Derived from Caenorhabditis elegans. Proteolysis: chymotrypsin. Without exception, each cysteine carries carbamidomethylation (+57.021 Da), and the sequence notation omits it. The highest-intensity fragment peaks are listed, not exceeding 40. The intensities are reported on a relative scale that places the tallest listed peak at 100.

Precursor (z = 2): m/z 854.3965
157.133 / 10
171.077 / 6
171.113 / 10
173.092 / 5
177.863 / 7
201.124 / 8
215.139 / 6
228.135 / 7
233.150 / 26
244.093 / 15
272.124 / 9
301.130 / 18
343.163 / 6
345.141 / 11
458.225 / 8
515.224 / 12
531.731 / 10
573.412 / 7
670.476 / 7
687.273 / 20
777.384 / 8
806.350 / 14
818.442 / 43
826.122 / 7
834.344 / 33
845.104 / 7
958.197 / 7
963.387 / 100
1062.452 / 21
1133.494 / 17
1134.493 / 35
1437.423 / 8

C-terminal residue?
That is leucine or isoleucine (L/I).

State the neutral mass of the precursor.
Computed: 1706.778 Da. Method: (m/z − 1.00728) × 2.

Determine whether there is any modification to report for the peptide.
Modifications to report: none.

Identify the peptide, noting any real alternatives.
HYVDDGFEVAVDGATL (99%)

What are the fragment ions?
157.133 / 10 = ?
171.077 / 6 = ?
171.113 / 10 = internal-VA
173.092 / 5 = internal-AT
177.863 / 7 = ?
201.124 / 8 = ?
215.139 / 6 = y2-H2O
228.135 / 7 = ?
233.150 / 26 = y2
244.093 / 15 = internal-DGA
272.124 / 9 = internal-VDG
301.130 / 18 = b2
343.163 / 6 = internal-AVDG
345.141 / 11 = internal-DGAT
458.225 / 8 = y5-H2O
515.224 / 12 = b4
531.731 / 10 = b9++
573.412 / 7 = ?
670.476 / 7 = ?
687.273 / 20 = b6
777.384 / 8 = ?
806.350 / 14 = a7
818.442 / 43 = ?
826.122 / 7 = ?
834.344 / 33 = b7
845.104 / 7 = ?
958.197 / 7 = ?
963.387 / 100 = b8
1062.452 / 21 = b9
1133.494 / 17 = b10
1134.493 / 35 = ?
1437.423 / 8 = ?

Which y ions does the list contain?
y2.

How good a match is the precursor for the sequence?
The error is -0.2 ppm relative to the theoretical m/z of 854.3967.

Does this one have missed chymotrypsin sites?
2 left uncut: after Y2 and F7.

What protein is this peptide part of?
Beta-lactamase-like protein 2 homolog (Y53F4B.39, Q95Q18), residues 118 to 133.